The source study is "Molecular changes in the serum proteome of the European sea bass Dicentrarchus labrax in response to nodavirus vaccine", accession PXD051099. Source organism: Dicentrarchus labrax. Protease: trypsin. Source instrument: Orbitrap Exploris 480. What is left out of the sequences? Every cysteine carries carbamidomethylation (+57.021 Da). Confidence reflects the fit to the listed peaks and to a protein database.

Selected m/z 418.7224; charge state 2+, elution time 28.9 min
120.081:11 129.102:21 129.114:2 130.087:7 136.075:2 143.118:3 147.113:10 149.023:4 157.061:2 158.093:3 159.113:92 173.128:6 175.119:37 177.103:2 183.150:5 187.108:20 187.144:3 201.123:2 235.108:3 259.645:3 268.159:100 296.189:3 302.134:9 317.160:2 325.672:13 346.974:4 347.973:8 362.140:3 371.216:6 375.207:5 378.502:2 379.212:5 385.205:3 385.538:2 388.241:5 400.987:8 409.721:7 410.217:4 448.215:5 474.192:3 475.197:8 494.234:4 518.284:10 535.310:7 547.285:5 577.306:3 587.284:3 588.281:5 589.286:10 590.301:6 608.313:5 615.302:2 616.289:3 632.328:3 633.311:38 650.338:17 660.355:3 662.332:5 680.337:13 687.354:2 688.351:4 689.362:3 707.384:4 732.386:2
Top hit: SVDFGRR
Assignment confidence: very high
Lower-ranked matches: none
PTMs: none | Elemental formula: C35H57N13O11 | Theoretical neutral mass: 835.4300 Da | Precursor mass error: +0.2 ppm | Matched intensity: 66% | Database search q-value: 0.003 | Source protein: Fibrinogen beta chain (fgb, A0A8C4DSN1) | Position in protein: 292-298 | Measured neutral mass: 835.430 Da | Termini: one end was not made by the enzyme | Stretches of unproven order: G5-R6
Fragment annotation:
m/z 175.119: y1 +R
m/z 388.241: y3 +GR
m/z 535.310: y4 +F
m/z 268.159: y4 2+
m/z 650.338: y5 +D
m/z 325.672: y5 2+
m/z 375.207: y6 2+ +V
m/z 187.108: b2 +SV
m/z 302.134: b3 +D
m/z 662.332: b6 +FGR
m/z 158.093: y1-NH3
m/z 371.216: y3-NH3
m/z 518.284: y4-NH3
m/z 259.645: y4-NH3 2+
m/z 632.328: y5-H2O
m/z 633.311: y5-NH3
m/z 317.160: y5-NH3 2+
m/z 732.386: y6-NH3
m/z 159.113: a2
m/z 409.721: precursor-H2O 2+
m/z 120.081: imm F
m/z 129.114: imm R